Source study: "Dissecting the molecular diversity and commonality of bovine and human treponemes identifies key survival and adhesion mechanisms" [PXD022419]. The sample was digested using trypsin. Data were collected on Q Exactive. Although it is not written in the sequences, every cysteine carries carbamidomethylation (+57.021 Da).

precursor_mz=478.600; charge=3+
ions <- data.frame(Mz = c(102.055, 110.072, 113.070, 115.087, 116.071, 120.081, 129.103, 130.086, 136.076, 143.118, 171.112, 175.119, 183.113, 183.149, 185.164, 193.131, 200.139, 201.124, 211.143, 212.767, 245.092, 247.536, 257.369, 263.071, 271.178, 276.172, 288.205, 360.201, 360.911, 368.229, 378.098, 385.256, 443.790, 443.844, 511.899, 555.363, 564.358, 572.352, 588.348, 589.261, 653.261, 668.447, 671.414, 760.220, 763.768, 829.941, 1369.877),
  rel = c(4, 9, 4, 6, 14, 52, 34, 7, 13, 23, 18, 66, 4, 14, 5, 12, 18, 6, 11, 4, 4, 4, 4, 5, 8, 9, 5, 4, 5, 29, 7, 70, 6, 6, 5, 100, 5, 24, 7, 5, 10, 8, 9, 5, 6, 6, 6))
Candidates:
#1 FKDM[+15.9949]DLIGIPIR 75%
#2 FKDM[+15.9949]DLIGLPIR 25%
Mass alone cannot separate the I and L versions.
Precursor neutral mass: 1432.778 Da
Annotation for the leading candidate: y1 at 175.119, y2 at 288.205, y3 at 385.256, y3++ at 193.131, y5 at 555.363, y6 at 668.447, b2 at 276.172, b5 at 653.261, y2-NH3 at 271.178, y3-NH3 at 368.229, b5-CH4SO at 589.261, IG-CO internal at 143.118, IG internal at 171.112, IP-CO internal at 183.149, IP internal at 211.143, DM[+15.9949] internal at 263.071, DM[+15.9949]D internal at 378.098, imm F at 120.081